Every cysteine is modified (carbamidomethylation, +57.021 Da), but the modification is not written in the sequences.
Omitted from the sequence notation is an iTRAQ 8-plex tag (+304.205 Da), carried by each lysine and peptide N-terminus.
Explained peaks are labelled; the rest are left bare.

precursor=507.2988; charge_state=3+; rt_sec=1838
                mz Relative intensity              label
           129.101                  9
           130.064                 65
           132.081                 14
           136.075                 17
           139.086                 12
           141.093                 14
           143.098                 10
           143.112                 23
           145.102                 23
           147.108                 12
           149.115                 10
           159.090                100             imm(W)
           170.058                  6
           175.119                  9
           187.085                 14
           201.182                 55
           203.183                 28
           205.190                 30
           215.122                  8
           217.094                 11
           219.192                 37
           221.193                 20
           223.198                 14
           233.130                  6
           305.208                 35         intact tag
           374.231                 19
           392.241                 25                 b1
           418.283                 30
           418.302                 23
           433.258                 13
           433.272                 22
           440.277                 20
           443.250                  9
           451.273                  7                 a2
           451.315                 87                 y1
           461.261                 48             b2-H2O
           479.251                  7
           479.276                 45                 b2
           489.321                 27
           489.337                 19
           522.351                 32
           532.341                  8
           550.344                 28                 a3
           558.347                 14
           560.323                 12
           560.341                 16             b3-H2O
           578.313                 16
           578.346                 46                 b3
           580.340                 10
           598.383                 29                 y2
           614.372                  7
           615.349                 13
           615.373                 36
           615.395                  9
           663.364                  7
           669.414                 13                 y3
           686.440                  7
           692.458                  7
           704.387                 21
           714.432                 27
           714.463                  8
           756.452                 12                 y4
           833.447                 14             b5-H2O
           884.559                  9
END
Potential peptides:
* SSVWSAFK (prob. 99%)
PTMs: only the fixed ones
Theoretical neutral mass: 1518.8656 Da
Mass error: +5.9 ppm
Share of listed intensity explained: 36%
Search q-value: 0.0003
Taxon: Felis catus
Order not shown by the fragments: none

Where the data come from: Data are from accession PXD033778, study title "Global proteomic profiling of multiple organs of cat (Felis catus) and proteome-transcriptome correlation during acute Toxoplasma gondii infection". Species of origin: Felis catus. The sample: time: 7 days post-infection. The proteins underwent trypsin digestion. Measured on TripleTOF 5600.